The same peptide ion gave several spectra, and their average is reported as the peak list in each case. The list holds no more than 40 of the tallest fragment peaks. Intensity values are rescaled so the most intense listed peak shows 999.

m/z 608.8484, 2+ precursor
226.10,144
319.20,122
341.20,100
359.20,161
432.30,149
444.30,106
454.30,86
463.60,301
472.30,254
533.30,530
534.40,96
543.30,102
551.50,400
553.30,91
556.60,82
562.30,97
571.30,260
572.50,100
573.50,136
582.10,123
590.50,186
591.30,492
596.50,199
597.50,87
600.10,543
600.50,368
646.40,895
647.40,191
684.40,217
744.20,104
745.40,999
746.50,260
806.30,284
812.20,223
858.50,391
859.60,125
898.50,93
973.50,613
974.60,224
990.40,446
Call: DKDIVITISGR (confidence 0.99)
Molecular formula: C52H93N15O18
Share of listed intensity explained: 69%
Cleavages seen: 8 of 10
Source protein: Tryptophan synthase (trp2, O13831)
Ions assigned:
226.10 → b2-H2O
319.20 → y3
341.20 → b3-H2O
359.20 → b3
432.30 → y4
444.30 → a4
454.30 → b4-H2O
472.30 → b4
533.30 → y5
534.40 → y5 isotope
543.30 → a5
551.50 → y10^2+
553.30 → b5-H2O
571.30 → b5
600.10 → parent-H2O^2+
646.40 → y6
647.40 → y6 isotope
684.40 → b6
745.40 → y7
746.50 → y7 isotope
858.50 → y8
859.60 → y8 isotope
898.50 → b8
973.50 → y9
974.60 → y9 isotope

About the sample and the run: The sample is from Schizosaccharomyces pombe. Peptide fragmentation: CID. MS2 resolution: low (0.5 m/z tolerance).